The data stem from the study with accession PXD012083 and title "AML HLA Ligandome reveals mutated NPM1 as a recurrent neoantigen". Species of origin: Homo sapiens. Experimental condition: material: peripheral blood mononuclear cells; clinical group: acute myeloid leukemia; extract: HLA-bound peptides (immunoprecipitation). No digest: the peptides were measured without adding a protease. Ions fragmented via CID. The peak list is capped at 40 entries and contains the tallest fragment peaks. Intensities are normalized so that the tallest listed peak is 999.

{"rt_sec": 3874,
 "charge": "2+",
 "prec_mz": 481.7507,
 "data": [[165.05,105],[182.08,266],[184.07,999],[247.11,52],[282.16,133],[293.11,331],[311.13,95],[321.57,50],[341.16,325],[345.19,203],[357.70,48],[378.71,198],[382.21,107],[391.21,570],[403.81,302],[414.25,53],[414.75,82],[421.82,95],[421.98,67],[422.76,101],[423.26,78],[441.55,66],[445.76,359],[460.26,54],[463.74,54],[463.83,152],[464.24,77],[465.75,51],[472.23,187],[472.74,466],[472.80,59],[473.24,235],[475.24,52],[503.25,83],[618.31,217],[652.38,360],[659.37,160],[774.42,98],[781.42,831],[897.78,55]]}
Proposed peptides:
* TSRPPLEY [98%]
Mods: none; Molecular formula: C43H67N11O14; Mass error: -0.1 ppm; Explained intensity: 49%; Bonds covered: 4 of 7; Measured neutral mass: 961.487 Da; Order taken from the database: T1-S2, P4-L6
Explained peaks: y1 (182.08) | y2-H2O (293.11) | y2 (311.13) | b3 (345.19) | b7-H2O^2 (382.21) | b7^2 (391.21) | p-H2O^2 (472.74) | p-NH3^2 (473.24) | y4-H2O (503.25) | y5 (618.31) | b6 (652.38) | y6 (774.42) | b7 (781.42)